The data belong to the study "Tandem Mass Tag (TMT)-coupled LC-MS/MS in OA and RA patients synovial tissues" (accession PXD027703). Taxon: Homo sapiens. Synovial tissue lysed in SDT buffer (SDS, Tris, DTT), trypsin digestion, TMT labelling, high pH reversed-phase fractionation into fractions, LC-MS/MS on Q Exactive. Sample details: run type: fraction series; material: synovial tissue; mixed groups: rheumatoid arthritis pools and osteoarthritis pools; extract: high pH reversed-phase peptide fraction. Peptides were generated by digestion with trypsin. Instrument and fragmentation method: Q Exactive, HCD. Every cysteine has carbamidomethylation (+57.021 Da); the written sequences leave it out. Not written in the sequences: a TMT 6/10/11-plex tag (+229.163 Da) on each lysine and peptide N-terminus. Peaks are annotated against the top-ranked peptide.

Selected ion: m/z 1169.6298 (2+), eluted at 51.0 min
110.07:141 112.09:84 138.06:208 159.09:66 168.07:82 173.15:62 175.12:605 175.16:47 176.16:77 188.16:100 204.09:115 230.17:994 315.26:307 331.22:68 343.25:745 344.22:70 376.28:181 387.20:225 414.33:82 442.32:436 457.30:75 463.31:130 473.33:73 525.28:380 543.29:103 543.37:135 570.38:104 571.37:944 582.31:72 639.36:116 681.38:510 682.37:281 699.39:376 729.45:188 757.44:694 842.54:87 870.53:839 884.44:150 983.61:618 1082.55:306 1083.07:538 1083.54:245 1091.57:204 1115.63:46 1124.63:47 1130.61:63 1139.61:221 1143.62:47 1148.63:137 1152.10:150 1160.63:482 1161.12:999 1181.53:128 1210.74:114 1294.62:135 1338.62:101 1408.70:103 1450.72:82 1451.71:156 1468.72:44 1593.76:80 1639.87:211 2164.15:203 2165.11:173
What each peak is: 1161.12: precursor-NH3^2 | 230.17: cleaved tag | 571.37: b3 | 870.53: b5 | 343.25: b1 | 757.44: b4 | 983.61: b6 | 175.12: y1 | 681.38: y6-H2O | 1160.63: precursor-H2O^2 | 442.32: b2 | 525.28: internal PDVGR | 699.39: y6 | 315.26: a1 | 682.37: y6-NH3 | 387.20: y3 | 1639.87: b12 | 2164.15: b17 | 729.45: a4 | 1451.71: y13-NH3 | 884.44: y15^2 | 543.37: a3 | 1210.74: b8 | 543.29: y4 | 1338.62: y12-NH3 | 842.54: a5 | 112.09: immonium R-NH3 | 414.33: a2 | 1450.72: y13-H2O | 582.31: y5-H2O | 159.09: immonium W | 1468.72: y13
Candidates, best first: {"LVEWIIVQCGPDVGRPDR": 0.99}
Modified residues: only the fixed ones | Calculated monoisotopic mass: 2337.2466 Da | Mass error: -0.7 ppm | Share of listed intensity explained: 73% | Bond coverage: 11 of 17 | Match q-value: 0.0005 | Source protein: Transgelin (TAGLN, Q01995) | Protein's organism: Homo sapiens